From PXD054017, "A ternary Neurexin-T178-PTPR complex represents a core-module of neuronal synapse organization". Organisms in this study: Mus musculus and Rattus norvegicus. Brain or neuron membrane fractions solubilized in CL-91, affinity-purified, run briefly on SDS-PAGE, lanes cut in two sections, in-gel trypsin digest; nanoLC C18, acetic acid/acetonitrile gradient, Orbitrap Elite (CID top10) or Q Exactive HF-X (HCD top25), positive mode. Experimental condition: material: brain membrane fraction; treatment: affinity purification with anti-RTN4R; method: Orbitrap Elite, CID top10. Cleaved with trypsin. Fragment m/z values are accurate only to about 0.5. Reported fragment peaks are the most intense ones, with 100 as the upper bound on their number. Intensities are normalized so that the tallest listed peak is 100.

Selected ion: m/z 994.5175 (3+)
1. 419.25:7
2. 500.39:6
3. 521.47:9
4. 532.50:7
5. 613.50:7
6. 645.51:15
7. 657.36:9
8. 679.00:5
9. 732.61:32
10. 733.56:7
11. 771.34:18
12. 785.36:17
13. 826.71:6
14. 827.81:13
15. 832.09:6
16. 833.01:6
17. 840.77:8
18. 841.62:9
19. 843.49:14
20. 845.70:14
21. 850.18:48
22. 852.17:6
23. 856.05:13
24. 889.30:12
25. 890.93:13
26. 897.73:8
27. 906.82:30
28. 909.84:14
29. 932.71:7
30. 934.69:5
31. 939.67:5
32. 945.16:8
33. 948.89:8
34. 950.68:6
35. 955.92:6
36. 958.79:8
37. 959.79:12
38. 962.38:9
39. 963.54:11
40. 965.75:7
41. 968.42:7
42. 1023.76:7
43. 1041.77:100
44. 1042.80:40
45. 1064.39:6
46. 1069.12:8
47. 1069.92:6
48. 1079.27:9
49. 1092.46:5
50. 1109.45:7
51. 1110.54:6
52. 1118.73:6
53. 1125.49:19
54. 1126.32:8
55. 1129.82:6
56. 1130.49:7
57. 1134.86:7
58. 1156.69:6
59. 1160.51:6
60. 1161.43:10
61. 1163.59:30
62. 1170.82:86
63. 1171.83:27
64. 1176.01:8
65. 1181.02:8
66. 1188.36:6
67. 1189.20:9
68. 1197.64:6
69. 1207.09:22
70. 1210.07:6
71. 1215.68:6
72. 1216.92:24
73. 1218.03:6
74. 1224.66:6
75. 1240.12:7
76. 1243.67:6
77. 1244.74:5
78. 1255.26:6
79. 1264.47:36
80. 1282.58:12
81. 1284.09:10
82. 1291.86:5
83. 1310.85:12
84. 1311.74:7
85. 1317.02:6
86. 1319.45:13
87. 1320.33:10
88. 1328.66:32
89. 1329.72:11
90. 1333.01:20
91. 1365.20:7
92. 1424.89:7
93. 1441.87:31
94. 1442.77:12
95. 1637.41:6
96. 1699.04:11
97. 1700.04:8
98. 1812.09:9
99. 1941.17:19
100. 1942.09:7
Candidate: [+27.9949]-ANLQDSGEQDELLKEIEPVLSILTGGGK, 60%
Peak assignments:
419.25: y5+
532.50: y6+
645.51: y7+
732.61: y8+
845.70: y9+
1041.77: y11+
521.47: y11++
1170.82: y12+
771.34: y15++
827.81: y16++
948.89: y18++
1134.86: y21++
1163.59: y22++
1207.09: y23++
1264.47: y24++
657.36: b6+
843.49: b8+
1215.68: b11+
1328.66: b12+
785.36: b14++
1699.04: b15+
850.18: b15++
1812.09: b16+
906.82: b16++
1941.17: b17+
1069.12: b19++
1282.58: b23++
1333.01: b24++
1023.76: y11-H2O+
939.67: y18-H2O++
1255.26: y24-H2O++
1319.45: y25-H2O++
1197.64: b11-H2O+
897.73: b16-H2O++
1216.92: b22-H2O++
1441.87: y27++ or b13+
733.56: y8+ 13C
1042.80: y11+ 13C
1171.83: y12+ 13C
1329.72: b12+ 13C
1700.04: b15+ 13C
1942.09: b17+ 13C